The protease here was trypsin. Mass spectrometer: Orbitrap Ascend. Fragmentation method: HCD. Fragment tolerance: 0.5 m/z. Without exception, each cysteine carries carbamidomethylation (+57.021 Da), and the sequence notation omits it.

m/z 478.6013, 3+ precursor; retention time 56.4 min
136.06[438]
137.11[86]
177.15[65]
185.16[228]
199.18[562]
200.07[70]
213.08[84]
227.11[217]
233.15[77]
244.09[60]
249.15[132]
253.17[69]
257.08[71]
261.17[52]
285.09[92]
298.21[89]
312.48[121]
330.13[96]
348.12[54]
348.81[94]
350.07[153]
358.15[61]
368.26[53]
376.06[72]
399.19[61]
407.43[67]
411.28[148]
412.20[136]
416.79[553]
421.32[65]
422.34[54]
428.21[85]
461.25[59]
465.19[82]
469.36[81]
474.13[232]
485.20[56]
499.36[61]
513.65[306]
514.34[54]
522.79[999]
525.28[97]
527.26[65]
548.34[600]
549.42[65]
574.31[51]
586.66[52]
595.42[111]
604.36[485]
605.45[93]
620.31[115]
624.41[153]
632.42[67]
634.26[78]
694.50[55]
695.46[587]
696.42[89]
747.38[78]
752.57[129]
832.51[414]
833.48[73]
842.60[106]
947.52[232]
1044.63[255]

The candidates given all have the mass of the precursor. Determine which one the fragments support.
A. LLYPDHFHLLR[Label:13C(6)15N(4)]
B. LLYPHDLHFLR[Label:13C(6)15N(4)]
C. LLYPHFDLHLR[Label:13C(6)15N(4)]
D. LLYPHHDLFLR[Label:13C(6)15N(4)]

Choice A (LLYPDHFHLLR[Label:13C(6)15N(4)]). The number of matched b and y ions is 14 for A, 12 for B, 11 for C and 10 for D.

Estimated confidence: 0.99
Assigned peaks: 185.16 (y1) | 298.21 (y2) | 411.28 (y3) | 548.34 (y4) | 695.46 (y5) | 832.51 (y6) | 416.79 (y6^2) | 947.52 (y7) | 474.13 (y7^2) | 1044.63 (y8) | 522.79 (y8^2) | 604.36 (y9^2) | 227.11 (b2) | 595.42 (y9-H2O^2) | 469.36 (b4-H2O) | 199.18 (a2) | 136.06 (imm(Y)) | 549.42 (y4 isotope) | 696.42 (y5 isotope) | 833.48 (y6 isotope)